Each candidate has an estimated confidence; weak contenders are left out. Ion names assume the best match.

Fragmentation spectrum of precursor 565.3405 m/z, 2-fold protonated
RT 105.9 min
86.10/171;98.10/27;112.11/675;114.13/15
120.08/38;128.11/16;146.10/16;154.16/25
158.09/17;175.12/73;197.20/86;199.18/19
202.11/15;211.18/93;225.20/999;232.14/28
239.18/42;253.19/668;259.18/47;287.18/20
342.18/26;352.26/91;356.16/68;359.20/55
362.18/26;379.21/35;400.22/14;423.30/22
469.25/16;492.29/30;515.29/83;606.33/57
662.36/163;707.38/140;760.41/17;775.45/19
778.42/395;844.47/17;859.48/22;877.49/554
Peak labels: imm L/I at 86.10, a1 at 112.11, imm F at 120.08, y1-NH3 at 158.09, y1 at 175.12, a2 at 225.20, y2 at 232.14, b2 at 253.19, b3 at 352.26, y3-NH3 at 362.18, y3 at 379.21, internal-ATNL at 400.22, b4 at 423.30, y4 at 492.29, y5 at 606.33, y6 at 707.38, y7-H2O at 760.41, y7 at 778.42, y8-H2O at 859.48, y8 at 877.49
Call: (+26)-ILVATNLFGR
Confidence: likely

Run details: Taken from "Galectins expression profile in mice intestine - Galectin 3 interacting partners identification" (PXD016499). The specimen is from Mus musculus. The proteins had been digested by trypsin. Spectra were acquired by HCD fragmentation.